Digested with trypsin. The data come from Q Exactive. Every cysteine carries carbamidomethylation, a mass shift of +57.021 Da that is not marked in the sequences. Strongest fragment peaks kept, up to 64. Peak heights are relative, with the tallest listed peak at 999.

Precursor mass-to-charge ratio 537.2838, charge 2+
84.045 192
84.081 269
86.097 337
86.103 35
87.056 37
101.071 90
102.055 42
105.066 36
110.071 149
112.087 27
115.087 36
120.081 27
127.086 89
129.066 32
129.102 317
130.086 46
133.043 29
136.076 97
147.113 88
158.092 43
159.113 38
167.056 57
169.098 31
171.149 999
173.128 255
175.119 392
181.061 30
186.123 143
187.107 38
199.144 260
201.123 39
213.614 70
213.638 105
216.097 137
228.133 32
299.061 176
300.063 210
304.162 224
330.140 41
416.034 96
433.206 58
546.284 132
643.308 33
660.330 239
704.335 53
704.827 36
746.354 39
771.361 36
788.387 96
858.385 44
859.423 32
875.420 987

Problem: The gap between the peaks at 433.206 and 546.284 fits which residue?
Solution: The spacing comes out at 113.078. That corresponds to leucine or isoleucine (L/I), residue mass 113.084.

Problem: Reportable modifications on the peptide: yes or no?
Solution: No modification to report.

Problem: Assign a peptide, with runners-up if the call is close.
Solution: VVSQNLEER
Reliability: secure, 99%

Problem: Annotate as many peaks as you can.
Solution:
- 84.05: imm E-H2O
- 86.10: imm L/I
- 87.06: imm N
- 101.07: imm Q
- 102.06: imm E
- 112.09: imm R-NH3
- 158.09: y1-NH3
- 159.11: internal VS-CO
- 169.10: internal VS-H2O
- 171.15: a2
- 175.12: y1
- 187.11: internal VS
- 199.14: b2
- 216.10: internal SQ
- 228.13: internal NL
- 304.16: y2
- 330.14: internal SQN
- 433.21: y3
- 546.28: y4
- 643.31: y5-NH3
- 660.33: y5
- 771.36: y6-NH3
- 788.39: y6
- 858.39: y7-NH3
- 875.42: y7